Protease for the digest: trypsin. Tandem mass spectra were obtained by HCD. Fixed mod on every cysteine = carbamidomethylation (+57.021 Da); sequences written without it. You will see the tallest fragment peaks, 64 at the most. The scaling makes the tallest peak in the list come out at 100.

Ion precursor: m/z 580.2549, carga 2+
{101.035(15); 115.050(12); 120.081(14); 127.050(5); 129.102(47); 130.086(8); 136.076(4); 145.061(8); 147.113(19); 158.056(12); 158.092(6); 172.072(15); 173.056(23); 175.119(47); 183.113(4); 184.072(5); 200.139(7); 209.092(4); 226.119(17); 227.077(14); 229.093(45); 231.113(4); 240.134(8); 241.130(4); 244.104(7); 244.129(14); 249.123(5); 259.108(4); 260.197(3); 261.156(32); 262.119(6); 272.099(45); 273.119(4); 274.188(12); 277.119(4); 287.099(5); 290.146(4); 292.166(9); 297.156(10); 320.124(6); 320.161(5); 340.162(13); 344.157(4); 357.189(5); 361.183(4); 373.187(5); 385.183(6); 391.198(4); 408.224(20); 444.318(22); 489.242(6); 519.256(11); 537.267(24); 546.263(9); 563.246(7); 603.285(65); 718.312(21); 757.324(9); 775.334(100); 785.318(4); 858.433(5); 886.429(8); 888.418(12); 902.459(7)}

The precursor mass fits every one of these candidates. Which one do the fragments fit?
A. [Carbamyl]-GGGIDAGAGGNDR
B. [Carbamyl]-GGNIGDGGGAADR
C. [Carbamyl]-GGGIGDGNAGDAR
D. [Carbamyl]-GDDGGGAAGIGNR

Which one? B, [Carbamyl]-GGNIGDGGGAADR.

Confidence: 90%
Fragment assignments: y9 = 775.334, y7 = 603.285, y1 = 175.119, b3 = 272.099, int(GD) = 173.056, y8 = 718.312, b1 = 101.035, int(GN) = 172.072, y10 = 888.418, int(GG) = 115.050, b2 = 158.056, y9-H2O = 757.324, y6 = 546.263, int(GD-CO) = 145.061, a3 = 244.104, y5 = 489.242, y1-NH3 = 158.092, b4 = 385.183, int(GDGG) = 287.099, a4 = 357.189, y3 = 361.183, y3-NH3 = 344.157, y2 = 290.146, y2-NH3 = 273.119